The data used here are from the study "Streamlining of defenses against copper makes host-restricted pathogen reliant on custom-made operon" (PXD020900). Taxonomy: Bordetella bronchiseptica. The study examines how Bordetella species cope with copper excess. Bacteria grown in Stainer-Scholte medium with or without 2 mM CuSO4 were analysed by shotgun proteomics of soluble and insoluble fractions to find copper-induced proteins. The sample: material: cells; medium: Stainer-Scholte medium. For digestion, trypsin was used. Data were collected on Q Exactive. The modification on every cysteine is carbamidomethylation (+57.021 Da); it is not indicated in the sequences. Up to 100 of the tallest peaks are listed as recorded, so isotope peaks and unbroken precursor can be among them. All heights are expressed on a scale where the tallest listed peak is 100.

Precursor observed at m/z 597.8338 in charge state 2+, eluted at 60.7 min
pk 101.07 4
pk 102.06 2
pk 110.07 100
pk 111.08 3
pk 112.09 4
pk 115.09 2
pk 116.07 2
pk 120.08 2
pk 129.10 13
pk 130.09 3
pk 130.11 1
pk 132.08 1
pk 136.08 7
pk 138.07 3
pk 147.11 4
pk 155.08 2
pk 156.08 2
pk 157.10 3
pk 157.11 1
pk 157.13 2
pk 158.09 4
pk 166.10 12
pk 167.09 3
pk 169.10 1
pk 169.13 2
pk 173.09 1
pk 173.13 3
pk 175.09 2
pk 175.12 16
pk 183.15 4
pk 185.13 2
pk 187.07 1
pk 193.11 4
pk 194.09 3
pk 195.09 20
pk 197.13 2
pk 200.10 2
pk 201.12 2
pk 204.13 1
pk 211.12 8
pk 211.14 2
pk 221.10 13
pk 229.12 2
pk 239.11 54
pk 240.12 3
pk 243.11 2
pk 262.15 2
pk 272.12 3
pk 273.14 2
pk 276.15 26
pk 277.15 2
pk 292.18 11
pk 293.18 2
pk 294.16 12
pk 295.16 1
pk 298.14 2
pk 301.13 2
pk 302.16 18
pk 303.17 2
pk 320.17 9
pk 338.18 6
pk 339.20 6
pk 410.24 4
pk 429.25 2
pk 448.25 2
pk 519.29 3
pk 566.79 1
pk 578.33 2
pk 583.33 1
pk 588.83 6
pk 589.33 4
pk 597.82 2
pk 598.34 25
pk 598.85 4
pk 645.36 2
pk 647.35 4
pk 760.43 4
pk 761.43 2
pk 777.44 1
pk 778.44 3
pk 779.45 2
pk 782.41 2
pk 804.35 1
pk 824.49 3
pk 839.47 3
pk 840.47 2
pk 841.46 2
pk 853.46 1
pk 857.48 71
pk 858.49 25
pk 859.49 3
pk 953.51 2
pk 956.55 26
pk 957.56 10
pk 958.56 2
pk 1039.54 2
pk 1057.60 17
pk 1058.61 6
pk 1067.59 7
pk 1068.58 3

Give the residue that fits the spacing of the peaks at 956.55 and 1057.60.
The residue matching the gap of 101.05 is threonine (T), residue mass 101.05.

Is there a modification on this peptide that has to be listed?
Nope.

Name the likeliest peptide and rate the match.
HTVPLQASVSR (confidence 99%)

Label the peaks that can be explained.
immonium H at 110.07, y8 at 857.48, b2 at 239.11, y9 at 956.55, y8 isotope at 858.49, y10 at 1057.60, y1 at 175.12, b2-H2O at 221.10, y9 isotope at 957.56, b3-H2O at 320.17, a2 at 211.12, b3 at 338.18, y10 isotope at 1058.61, internal-PLQ at 339.20, precursor-H2O 2+ at 588.83, immonium Q at 101.07, y6 at 647.35, internal-PL-CO at 183.15, y1-NH3 at 158.09, immonium R-NH3 at 112.09, precursor-H2O 2+ isotope at 589.33, internal-PLQA at 410.24, y7 at 760.43, y8 2nd isotope at 859.49, b2 isotope at 240.12, y8-H2O at 839.47, internal-TV-CO at 173.13, y5 at 519.29, immonium H isotope at 111.08, y4 at 448.25, internal-PL at 211.14, y8 2+ at 429.25, internal-QA at 200.10, y8-H2O isotope at 840.47, internal-VP at 197.13, y2 at 262.15, internal-TV at 201.12, internal-VP-CO at 169.13, y9 2nd isotope at 958.56, y1-H2O at 157.11

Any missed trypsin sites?
No missed cleavages.

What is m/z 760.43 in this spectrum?
m/z: 760.43 | Ion: y7 | Description: the last 7 residues (LQASVSR), charge 1+

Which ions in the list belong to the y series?
y1, y2, y4, y5, y6, y7, y8, y9 and y10.